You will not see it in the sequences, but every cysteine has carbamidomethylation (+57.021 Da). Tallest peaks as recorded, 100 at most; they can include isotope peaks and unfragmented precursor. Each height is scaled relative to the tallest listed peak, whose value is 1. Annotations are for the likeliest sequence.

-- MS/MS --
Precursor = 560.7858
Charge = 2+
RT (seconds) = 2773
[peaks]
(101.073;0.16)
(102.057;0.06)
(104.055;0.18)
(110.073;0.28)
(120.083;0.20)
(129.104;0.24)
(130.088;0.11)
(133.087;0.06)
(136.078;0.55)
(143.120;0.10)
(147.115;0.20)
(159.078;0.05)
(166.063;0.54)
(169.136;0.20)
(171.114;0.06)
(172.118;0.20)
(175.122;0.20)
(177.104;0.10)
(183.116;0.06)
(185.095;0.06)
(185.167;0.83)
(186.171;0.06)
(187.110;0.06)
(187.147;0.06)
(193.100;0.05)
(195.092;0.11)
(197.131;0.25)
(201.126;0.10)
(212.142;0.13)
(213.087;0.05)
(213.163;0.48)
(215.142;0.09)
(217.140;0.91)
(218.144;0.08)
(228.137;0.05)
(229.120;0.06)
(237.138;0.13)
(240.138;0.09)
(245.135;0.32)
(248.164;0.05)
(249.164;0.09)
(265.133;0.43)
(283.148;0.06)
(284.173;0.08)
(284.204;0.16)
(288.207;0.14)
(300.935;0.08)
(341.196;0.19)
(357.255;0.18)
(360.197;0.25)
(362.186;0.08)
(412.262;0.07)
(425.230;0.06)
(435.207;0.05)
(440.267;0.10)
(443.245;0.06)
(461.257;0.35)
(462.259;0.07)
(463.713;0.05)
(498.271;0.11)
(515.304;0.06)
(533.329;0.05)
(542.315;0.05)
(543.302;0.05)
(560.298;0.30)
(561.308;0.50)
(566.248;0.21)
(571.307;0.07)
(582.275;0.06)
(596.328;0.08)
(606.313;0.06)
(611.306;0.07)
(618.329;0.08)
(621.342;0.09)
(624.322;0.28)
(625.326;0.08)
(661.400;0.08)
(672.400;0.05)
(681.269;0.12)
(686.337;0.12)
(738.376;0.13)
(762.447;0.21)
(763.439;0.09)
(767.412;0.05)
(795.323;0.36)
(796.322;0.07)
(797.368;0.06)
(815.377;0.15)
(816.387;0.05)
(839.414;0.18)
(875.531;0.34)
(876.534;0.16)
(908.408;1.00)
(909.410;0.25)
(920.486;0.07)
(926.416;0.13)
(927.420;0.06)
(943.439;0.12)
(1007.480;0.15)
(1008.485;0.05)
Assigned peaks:
  175.122 y1 +R
  435.207 y3 +ME
  566.248 y4 +M
  681.269 y5 +D
  795.323 y6 +N
  908.408 y7 +L
  1007.480 y8 +V
  213.163 b2 +IV
  185.167 a2
  102.057 imm. E
  104.055 imm. M
  186.171 a2 M+1
  796.322 y6 M+1
  909.410 y7 M+1
  1008.485 y8 M+1
Proposed peptide: IVLNDMMER
P(correct): 99%
Modified residues: none; Chemical formula: C46H81N13O15S2; Theoretical neutral mass: 1119.5417 Da; Error: +13.7 ppm; Intensity explained: 25%; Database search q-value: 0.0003; Stretches of unproven order: M7-E8

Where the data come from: Conditions of this sample: material: bacterial cells; medium: meat simulation medium; time: exponential growth phase. Proteolytic enzyme: trypsin. The spectra come from Q Exactive HF-X, and fragmentation was by HCD.